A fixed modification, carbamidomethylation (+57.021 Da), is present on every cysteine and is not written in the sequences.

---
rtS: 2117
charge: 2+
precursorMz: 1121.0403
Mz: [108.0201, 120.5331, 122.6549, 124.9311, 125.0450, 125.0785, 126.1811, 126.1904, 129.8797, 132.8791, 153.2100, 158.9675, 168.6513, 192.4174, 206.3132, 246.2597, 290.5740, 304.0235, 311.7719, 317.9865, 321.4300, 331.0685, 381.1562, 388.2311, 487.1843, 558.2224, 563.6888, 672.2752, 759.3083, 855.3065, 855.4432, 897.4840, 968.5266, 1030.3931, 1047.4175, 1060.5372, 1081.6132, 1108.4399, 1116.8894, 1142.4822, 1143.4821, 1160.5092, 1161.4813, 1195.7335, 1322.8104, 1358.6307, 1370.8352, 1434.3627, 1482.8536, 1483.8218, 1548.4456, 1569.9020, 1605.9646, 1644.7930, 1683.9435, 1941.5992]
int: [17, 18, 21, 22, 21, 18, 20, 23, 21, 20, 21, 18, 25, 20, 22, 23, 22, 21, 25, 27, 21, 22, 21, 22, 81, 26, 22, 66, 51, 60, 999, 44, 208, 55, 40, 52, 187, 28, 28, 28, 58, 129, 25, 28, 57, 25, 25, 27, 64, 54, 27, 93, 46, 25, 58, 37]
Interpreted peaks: 388.23 y3, 487.18 b4, 558.22 b5, 855.44 y7, 968.53 y8, 1081.61 y9
Candidate: (ac)-NTNDANSCQIIIPQNQVNR, probability 0.90
Modified residues: acetylation on the N-terminus
Elemental formula: C90H149N31O34S
Error: +2.5 ppm
Matched intensity: 47%
Bonds covered: 6 of 18

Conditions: Organism(s): Homo sapiens. Enzyme used for proteolysis: trypsin. Method used for fragmentation: HCD.